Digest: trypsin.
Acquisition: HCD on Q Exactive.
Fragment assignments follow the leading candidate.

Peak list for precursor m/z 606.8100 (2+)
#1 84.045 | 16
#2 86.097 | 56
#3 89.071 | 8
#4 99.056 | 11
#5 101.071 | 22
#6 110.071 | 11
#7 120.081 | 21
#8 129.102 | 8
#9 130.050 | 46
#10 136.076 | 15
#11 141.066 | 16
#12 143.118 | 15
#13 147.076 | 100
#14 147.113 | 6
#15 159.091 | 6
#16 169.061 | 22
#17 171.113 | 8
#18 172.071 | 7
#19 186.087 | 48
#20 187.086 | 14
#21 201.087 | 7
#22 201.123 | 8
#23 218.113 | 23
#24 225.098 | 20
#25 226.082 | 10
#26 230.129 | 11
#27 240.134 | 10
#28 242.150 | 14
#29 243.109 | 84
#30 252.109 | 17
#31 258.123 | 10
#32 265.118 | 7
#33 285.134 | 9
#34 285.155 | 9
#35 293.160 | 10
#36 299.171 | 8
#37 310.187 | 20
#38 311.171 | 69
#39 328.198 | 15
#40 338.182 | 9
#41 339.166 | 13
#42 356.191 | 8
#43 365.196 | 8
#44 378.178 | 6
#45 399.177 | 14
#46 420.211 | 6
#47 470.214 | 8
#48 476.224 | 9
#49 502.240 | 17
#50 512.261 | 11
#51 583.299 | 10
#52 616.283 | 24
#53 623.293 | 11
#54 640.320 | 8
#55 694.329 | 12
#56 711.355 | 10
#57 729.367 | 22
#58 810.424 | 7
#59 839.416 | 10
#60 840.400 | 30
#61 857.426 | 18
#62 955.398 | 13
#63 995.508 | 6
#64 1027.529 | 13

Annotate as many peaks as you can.
y1	147.076
y2	218.113
y4	502.240
y5	616.283
y6	729.367
y7	857.426
y9	1027.529
b2	186.087
b3	243.109
b4	356.191
b9	995.508
y1-17	130.050
y2-17	201.087
y7-17	840.400
b2-17	169.061
b3-18	225.098
b3-17	226.082
b4-18	338.182
b4-17	339.166
a4	328.198
internal GL-28	143.118
internal GL	171.113
internal NG	172.071
internal LQ	242.150
internal NH	252.109
internal HF	285.134
internal NGL	285.155
internal GLQ	299.171
internal INH	365.196
internal NHF	399.177
internal NHFA	470.214
internal INHF	512.261
immonium Q-17	84.045
immonium L/I	86.097
immonium Q	101.071
immonium H	110.071
immonium F	120.081

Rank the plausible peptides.
1) ANGLQINHFAQ (confidence 99%)